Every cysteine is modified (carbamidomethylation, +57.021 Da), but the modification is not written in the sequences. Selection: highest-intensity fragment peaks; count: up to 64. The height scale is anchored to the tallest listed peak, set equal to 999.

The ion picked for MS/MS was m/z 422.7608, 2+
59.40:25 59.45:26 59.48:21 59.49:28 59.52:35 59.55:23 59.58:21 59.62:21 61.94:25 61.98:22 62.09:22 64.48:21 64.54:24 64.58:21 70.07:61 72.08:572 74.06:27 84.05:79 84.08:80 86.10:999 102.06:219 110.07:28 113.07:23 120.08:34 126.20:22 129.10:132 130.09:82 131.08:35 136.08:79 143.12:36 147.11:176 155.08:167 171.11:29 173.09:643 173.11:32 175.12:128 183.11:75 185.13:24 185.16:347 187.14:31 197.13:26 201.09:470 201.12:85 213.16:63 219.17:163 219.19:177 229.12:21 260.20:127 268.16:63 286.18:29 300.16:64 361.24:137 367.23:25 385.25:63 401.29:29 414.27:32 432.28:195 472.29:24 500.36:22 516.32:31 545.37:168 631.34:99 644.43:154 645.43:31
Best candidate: AEVLATLK
P(correct): 99%
Modified residues: none; Calculated mass: 843.5066 Da; Share of listed intensity explained: 73%; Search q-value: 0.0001; Protein match: Eukaryotic translation initiation factor 3 subunit E (eIF3e, O77410); Residues the ladder does not order: A1-E2
Fragment matches:
147.11,y(1) +K
260.20,y(2) +L
361.24,y(3) +T
432.28,y(4) +A
545.37,y(5) +L
644.43,y(6) +V
201.09,b(2) +AE
300.16,b(3) +V
129.10,y(1)-H2O
130.09,y(1)-NH3
414.27,y(4)-H2O
173.09,a(2)
185.13,internal LA
185.16,internal VL-CO
201.12,internal EV-CO
213.16,internal VL
229.12,internal EV
268.16,internal LAT-H2O
286.18,internal LAT
72.08,immonium V
74.06,immonium T
84.05,immonium E-H2O
84.08,immonium K-NH3
86.10,immonium L/I
102.06,immonium E

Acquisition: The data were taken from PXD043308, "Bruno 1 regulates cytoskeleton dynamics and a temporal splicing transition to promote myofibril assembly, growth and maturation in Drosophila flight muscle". This one is from Drosophila melanogaster. Enzyme: trypsin. The peptide ions were fragmented by HCD; the mass spectrometer was Q Exactive HF.